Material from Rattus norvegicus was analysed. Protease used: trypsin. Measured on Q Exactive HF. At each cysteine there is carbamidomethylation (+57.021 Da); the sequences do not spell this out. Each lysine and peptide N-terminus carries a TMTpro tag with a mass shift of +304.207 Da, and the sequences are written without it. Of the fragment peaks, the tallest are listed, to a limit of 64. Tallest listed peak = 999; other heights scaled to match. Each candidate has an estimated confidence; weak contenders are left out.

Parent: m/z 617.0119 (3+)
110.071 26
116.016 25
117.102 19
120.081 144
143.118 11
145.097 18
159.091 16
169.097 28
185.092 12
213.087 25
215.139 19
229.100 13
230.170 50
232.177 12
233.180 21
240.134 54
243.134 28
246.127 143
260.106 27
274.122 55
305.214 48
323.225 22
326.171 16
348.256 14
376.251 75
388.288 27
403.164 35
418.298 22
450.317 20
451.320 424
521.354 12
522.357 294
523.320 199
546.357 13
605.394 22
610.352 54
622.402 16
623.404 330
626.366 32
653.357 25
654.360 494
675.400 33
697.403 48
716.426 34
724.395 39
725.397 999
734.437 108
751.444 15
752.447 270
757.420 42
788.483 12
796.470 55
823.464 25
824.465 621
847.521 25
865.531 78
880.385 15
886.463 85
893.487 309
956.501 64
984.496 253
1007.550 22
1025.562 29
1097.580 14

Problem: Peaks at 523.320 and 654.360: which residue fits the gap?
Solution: The peaks are 131.040 apart, matching methionine (M) with residue mass 131.040.

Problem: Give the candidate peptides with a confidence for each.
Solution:
1. AFMAVCIETAK [very strong, 99%]

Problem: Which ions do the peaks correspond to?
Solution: b4 725.40 | b5 824.47 | b3 654.36 | y1 451.32 | y3 623.40 | y2 522.36 | y4 752.45 | b6 984.50 | b2 523.32 | imm(F) 120.08 | int CI-CO 246.13 | y4-H2O 734.44 | y5 865.53 | b1 376.25 | a6 956.50 | a5 796.47 | int CI 274.12 | a4 697.40 | cleaved tag 305.21 | int CIE 403.16 | a3 626.37 | y6 1025.56 | int IE 243.13 | int VC 260.11 | y5-H2O 847.52 | y6-H2O 1007.55 | y3-H2O 605.39 | int IE-CO 215.14 | a1 348.26 | b7 1097.58

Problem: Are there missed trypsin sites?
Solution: None present.

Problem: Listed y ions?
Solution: y1, y2, y3, y4, y5 and y6.

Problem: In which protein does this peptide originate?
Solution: E3 ubiquitin-protein ligase UBR4 (Ubr4, Q2TL32), residues 4319 to 4329.